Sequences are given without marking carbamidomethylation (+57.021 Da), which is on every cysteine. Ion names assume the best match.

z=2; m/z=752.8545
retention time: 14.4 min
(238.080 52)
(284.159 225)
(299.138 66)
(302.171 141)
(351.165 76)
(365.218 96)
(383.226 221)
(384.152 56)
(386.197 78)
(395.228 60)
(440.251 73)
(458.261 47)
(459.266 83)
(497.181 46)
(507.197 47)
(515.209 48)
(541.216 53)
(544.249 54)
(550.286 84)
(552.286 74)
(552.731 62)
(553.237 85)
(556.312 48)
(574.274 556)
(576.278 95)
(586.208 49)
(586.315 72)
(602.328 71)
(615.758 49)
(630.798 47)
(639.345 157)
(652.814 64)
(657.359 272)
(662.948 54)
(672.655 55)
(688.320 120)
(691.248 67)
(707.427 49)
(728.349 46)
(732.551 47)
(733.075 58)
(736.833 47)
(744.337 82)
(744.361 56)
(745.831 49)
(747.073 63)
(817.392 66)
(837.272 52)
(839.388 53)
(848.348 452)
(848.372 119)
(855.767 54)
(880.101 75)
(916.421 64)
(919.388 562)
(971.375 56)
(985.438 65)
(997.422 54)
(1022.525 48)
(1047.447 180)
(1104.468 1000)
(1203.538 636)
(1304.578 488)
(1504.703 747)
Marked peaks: {"y5": 574.27, "y6": 688.32, "y7": 848.35, "y8": 919.39, "y9": 1047.45, "y10": 1104.47, "y10++": 552.73, "y11": 1203.54, "y12": 1304.58, "b3": 302.17, "b5": 458.26, "b6": 586.32, "b7": 657.36, "b8": 817.39, "b3-H2O": 284.16, "b4-H2O": 383.23, "b5-H2O": 440.25, "b7-H2O": 639.35, "p-NH3++": 744.34, "p": 1504.70, "y10++ isotope": 553.24}
Peptide: TVTVGQACNPAACR
Confidence: 99%
Mods: only the fixed ones
Calculated monoisotopic mass: 1503.6922 Da
Precursor mass error: +1.5 ppm
Matched intensity: 70%
Bonds covered: 8 of 13
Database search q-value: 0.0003
Protein: Filamin-A (Flna, Q8BTM8)
Specificity: one end was not made by the enzyme
Residues whose order the peaks leave open: T1-V2, P10-R14

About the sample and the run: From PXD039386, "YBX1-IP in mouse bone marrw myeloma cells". In terms of species, the sample is from Mus musculus. Sample conditions: material: bone marrow myeloma cells; treatment: immunoprecipitation with anti-YBX1 antibody; extract: YBX1 immunoprecipitate, in-gel trypsin digest. Digestion: trypsin. Note that the data were acquired on Q Exactive HF with CID fragmentation.